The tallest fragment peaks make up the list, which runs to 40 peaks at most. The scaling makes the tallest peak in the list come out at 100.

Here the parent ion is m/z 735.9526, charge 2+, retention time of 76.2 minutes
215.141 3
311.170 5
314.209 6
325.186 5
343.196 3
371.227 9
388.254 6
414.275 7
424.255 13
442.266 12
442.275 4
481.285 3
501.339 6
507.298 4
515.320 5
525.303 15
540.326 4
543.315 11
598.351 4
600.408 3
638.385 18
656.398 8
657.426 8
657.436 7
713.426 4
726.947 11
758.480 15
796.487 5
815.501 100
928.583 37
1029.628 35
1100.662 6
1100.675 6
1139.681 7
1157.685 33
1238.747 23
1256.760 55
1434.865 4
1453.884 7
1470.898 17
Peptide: TLVGATIGTGVLAVAK (99%)
PTMs: none
Chemical formula: C66H119N17O20
Error: +6.1 ppm
Bond coverage: 11 of 15
Source protein: Uncharacterized protein (A0A6M4B9K2)
Observed mass: 1469.891 Da
Termini: one end was not made by the enzyme
Annotation:
y4	388.254
y5 +L	501.339
y6 +V	600.408
y7 +G	657.426
y8 +T	758.480
y9 +G	815.501
y10 +I	928.583
y11 +T	1029.628
y11²⁺	515.320
y12 +A	1100.662
y13 +G	1157.685
y14 +V	1256.760
b2 +TL	215.141
b3 +V	314.209
b4 +G	371.227
b5 +A	442.266
b6 +T	543.315
b7 +I	656.398
b8 +G	713.426
y13-H2O	1139.681
y14-H2O	1238.747
b5-H2O	424.255
b6-H2O	525.303
b7-H2O	638.385
precursor-H2O²⁺	726.947
precursor	1470.898
internal-GATI	343.196

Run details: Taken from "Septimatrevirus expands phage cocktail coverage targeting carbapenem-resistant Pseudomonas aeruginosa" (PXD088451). The peptides result from digestion with trypsin. Analysis was carried out on timsTOF HT.